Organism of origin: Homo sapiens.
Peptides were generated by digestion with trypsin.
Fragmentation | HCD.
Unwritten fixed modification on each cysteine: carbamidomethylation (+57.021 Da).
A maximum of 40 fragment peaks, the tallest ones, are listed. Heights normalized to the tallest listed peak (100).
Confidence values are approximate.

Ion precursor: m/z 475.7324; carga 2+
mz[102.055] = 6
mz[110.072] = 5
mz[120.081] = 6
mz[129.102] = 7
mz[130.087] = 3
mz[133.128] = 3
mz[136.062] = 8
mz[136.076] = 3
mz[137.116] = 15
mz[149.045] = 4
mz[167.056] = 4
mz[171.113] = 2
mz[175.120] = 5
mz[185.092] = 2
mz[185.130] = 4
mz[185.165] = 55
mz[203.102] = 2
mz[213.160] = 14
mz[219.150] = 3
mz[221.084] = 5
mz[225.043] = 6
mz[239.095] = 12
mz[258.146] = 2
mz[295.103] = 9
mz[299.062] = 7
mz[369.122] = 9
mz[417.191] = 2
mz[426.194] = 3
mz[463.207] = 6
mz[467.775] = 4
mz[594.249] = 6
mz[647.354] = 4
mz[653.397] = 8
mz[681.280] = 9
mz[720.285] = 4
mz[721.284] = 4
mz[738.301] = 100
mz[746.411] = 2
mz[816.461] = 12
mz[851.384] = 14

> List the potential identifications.
VLGSMCQR
Confidence: 0.99

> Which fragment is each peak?
- 175.120: y1
- 463.207: y3
- 594.249: y4
- 681.280: y5
- 738.301: y6
- 851.384: y7
- 426.194: y7(2+)
- 213.160: b2
- 720.285: y6-H2O
- 417.191: y7-H2O(2+)
- 185.165: a2
- 171.113: internal-LG
- 258.146: internal-LGS